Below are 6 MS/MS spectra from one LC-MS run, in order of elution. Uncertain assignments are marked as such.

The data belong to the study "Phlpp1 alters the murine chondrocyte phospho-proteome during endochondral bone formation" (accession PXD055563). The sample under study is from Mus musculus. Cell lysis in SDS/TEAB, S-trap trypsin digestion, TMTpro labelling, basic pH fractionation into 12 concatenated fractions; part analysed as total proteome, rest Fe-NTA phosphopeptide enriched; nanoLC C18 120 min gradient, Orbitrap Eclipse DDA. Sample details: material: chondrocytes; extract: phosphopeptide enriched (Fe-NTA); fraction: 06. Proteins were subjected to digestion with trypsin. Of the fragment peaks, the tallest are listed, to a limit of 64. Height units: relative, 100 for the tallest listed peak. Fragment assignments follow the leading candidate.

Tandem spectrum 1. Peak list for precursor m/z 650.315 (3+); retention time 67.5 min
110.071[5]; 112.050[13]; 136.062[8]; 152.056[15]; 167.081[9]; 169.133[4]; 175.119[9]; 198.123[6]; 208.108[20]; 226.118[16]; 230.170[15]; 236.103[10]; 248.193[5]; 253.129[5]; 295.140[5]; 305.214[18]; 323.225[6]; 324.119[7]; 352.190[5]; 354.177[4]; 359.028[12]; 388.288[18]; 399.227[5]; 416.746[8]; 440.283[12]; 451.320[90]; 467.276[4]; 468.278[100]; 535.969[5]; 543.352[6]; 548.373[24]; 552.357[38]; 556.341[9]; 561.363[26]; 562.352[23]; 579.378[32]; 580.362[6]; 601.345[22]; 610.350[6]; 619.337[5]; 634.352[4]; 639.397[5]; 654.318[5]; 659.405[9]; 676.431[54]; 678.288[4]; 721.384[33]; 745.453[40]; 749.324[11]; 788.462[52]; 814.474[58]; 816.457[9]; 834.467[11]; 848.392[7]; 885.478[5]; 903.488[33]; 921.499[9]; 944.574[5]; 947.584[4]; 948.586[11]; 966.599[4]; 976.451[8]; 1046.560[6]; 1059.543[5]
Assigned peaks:
- 468.278: b1
- 451.320: y1
- 676.431: y3
- 745.453: y4-H3PO4
- 721.384: b4-H3PO4
- 579.378: y2
- 562.352: y2-NH3
- 305.214: intact tag
- 226.118: int. PQ
- 440.283: a1
- 834.467: b5-H3PO4
- 659.405: y3-NH3
- 921.499: b6-H3PO4
- 416.746: y5-H3PO4++
- 198.123: int. PQ-CO
- 634.352: b3-H3PO4
Rank 1: [+304.2071]-YPS[+79.9663]SISSS[+79.9663]PQK[+304.2071]
Conf.: 40%
Not ruled out: [+304.2071]-YPSS[+79.9663]ISSS[+79.9663]PQK[+304.2071] - 35%; [+304.2071]-YPSSIS[+79.9663]SS[+79.9663]PQK[+304.2071] - 10%; [+304.2071]-YPS[+79.9663]SISS[+79.9663]SPQK[+304.2071] - 5%

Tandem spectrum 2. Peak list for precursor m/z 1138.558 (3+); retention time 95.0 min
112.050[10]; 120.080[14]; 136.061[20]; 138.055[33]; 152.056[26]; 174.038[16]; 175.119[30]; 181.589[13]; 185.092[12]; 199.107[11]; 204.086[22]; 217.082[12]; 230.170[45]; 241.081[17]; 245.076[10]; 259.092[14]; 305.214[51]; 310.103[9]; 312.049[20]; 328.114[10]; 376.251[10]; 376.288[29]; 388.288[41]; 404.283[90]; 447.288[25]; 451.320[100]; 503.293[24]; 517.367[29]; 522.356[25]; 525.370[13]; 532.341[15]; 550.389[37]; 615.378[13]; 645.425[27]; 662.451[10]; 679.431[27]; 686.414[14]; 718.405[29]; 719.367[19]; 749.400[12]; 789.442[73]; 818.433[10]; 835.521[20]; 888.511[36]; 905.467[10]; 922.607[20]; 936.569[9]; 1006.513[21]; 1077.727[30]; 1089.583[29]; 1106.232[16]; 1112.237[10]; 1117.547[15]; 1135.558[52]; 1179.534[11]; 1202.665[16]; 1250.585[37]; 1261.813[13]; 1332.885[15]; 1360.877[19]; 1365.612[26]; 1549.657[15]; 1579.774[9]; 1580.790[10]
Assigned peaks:
- 404.283: b1
- 1135.558: y10
- 305.214: intact tag
- 1250.585: y11
- 175.119: y1
- 1077.727: b4
- 376.288: a1
- 517.367: b2
- 645.425: b3
- 1365.612: y12
- 503.293: y4
- 1006.513: y9
- 1360.877: b7
- 719.367: y6
- 1332.885: a7
- 1117.547: y10-H2O
- 1549.657: y14-H3PO4
- 120.080: Imm-F
- 1261.813: b6
- 905.467: y8
- 818.433: y7
Rank 1: [+304.2071]-VLQK[+304.2071]PSVFGSDS[+79.9663]DDDETSVSESLQR
Conf.: 85%
Not ruled out: [+304.2071]-VLQK[+304.2071]PSVFGS[+79.9663]DSDDDETSVSESLQR - 10%
PTMs: a TMTpro tag on the N-terminus, a TMTpro tag on K4 and phosphorylation on S12

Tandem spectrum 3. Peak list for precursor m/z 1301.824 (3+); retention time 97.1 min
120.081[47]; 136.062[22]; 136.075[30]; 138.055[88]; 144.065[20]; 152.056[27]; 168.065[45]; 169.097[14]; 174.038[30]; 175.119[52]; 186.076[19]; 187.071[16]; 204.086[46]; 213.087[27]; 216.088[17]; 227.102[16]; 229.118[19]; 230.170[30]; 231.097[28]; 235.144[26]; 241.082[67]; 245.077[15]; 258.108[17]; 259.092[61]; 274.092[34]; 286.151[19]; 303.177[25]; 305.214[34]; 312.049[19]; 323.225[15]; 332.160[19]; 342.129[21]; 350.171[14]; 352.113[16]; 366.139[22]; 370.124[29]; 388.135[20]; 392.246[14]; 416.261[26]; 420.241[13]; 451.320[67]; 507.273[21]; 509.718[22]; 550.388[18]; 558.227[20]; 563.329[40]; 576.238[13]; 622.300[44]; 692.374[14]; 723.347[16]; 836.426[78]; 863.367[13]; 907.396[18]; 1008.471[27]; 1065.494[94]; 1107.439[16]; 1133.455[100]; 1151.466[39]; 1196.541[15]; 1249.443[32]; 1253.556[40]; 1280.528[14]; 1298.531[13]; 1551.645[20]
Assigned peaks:
- 1065.494: y10
- 836.426: y7
- 175.119: y1
- 120.081: Imm-F
- 622.300: b3
- 563.329: y4
- 1253.556: y12
- 1151.466: b8-H3PO4
- 305.214: intact tag
- 1249.443: b8
- 1008.471: y9
- 416.261: y3
- 303.177: y2
- 507.273: b2
- 1551.645: y16-H3PO4
- 286.151: y2-NH3
- 907.396: b6-H3PO4
- 258.108: int. EAG
- 723.347: b4
- 1196.541: y11
- 692.374: y5
- 392.246: b1
- 1298.531: b9-H3PO4
Rank 1: [+304.2071]-SDDTS[+79.9663]DEDFVEEAGEEDGGS[+79.9663]DGMGGDGSEFLQR
Conf.: 98%
PTMs: a TMTpro tag on the N-terminus, phosphorylation on S5 and phosphorylation on S20

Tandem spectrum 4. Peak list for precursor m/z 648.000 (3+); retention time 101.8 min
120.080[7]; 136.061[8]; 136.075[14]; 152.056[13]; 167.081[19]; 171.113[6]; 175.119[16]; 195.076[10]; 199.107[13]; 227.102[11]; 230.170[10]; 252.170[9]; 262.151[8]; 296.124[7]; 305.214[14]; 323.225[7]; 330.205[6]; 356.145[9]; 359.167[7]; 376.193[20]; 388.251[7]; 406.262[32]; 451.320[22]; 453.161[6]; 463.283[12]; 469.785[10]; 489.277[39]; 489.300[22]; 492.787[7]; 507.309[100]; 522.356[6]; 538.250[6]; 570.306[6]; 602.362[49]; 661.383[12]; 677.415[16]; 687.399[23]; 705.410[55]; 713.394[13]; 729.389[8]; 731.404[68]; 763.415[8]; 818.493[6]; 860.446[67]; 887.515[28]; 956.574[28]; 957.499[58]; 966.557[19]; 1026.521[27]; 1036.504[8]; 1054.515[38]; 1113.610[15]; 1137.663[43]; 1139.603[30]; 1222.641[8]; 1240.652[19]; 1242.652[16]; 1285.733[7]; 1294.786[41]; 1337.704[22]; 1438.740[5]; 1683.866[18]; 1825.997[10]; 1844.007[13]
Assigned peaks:
- 507.309: b2
- 731.404: y6
- 860.446: y7
- 957.499: y8
- 705.410: b4
- 602.362: y5
- 489.277: y4
- 406.262: b1
- 1139.603: y10-H3PO4
- 887.515: b6-H3PO4
- 1026.521: y9-H3PO4
- 687.399: b4-H2O
- 489.300: b2-H2O
- 1337.704: y12-H3PO4
- 376.193: y3
- 1240.652: y11-H3PO4
- 175.119: y1
- 677.415: a4
- 1242.652: b9-H3PO4
- 1113.610: b8-H3PO4
- 305.214: intact tag
- 713.394: y6-H2O
- 199.107: int. TP
- 227.102: int. PE
- 356.145: int. PEE
- 262.151: y2
- 359.167: y3-NH3
- 171.113: int. TP-CO
- 570.306: y10-H3PO4++
- 818.493: b5
- 1438.740: y13-H3PO4
Rank 1: [+304.2071]-TTPTLS[+79.9663]PEELLNSR
Conf.: 99%
PTMs: a TMTpro tag on the N-terminus and phosphorylation on S6

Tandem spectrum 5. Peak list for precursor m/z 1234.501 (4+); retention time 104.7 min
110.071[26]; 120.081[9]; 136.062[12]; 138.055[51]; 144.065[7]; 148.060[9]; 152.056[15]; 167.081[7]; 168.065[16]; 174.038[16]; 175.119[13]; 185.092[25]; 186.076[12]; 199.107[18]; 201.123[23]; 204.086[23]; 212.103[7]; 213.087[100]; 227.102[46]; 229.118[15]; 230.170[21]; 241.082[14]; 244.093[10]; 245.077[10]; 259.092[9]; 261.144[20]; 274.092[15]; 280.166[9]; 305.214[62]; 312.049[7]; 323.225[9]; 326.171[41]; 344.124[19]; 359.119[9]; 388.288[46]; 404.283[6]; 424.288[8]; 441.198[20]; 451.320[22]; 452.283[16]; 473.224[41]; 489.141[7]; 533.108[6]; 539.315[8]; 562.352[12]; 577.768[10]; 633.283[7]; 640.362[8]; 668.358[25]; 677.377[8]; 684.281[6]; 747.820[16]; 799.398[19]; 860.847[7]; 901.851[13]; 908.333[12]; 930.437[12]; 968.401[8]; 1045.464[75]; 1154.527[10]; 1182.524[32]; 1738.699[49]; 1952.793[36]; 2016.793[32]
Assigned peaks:
- 1045.464: b6
- 305.214: intact tag
- 1738.699: b13-CH4SO
- 326.171: int. DLP
- 473.224: y4
- 1952.793: b15-CH4SO
- 2016.793: b15
- 1182.524: b7
- 110.071: Imm-H
- 668.358: b3
- 261.144: y2
- 441.198: int. PEVD
- 799.398: b4
- 452.283: b1
- 901.851: b13++
- 930.437: b5
- 1154.527: a7
- 244.093: int. DGA
- 120.081: Imm-F
- 359.119: int. GGDE
- 148.060: y1
- 424.288: a1
- 539.315: b2
- 640.362: a3
- 677.377: int. DEK[+304.2071]
Rank 1: [+304.2071]-FSEMMDHM[+15.9949]GGDEDVDLPEVDGADDDSQDS[+79.9663]DDEK[+304.2071]MPDLE
Conf.: 55%
Not ruled out: [+304.2071]-FSEMMDHM[+15.9949]GGDEDVDLPEVDGADDDS[+79.9663]QDSDDEK[+304.2071]MPDLE - 35%

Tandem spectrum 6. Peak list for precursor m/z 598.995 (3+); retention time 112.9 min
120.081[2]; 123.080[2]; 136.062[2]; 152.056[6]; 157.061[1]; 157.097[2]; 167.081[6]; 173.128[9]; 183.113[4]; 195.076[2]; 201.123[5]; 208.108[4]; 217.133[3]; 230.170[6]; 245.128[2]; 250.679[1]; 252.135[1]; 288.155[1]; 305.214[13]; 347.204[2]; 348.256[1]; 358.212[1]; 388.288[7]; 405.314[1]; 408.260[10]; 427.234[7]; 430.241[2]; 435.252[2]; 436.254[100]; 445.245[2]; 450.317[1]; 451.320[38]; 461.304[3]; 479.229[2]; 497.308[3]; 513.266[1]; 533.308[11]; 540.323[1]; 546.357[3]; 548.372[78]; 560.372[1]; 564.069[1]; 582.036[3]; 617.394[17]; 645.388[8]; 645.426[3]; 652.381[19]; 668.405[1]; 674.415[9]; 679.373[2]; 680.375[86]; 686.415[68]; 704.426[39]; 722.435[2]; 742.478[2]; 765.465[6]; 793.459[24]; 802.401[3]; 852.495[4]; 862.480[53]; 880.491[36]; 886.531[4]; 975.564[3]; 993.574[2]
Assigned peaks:
- 436.254: b1
- 680.375: b3
- 548.372: y2
- 862.480: b5-H2O
- 704.426: y4-H3PO4
- 451.320: y1
- 880.491: b5
- 793.459: b4
- 652.381: a3
- 617.394: y3-H3PO4
- 305.214: intact tag
- 533.308: b2
- 408.260: a1
- 173.128: int. LS-CO
- 765.465: a4
- 201.123: int. LS
- 183.113: int. LS-H2O
- 852.495: a5
- 217.133: int. PF-CO
- 802.401: y4
- 975.564: b6-H2O
- 245.128: int. PF
- 993.574: b6
- 445.245: int. PFLS
- 120.081: Imm-F
- 288.155: int. SIS
- 358.212: int. PFL
Rank 1: [+304.2071]-MPFLSISS[+79.9663]PK[+304.2071]
Conf.: 95%
PTMs: a TMTpro tag on the N-terminus, phosphorylation on S8 and a TMTpro tag on K10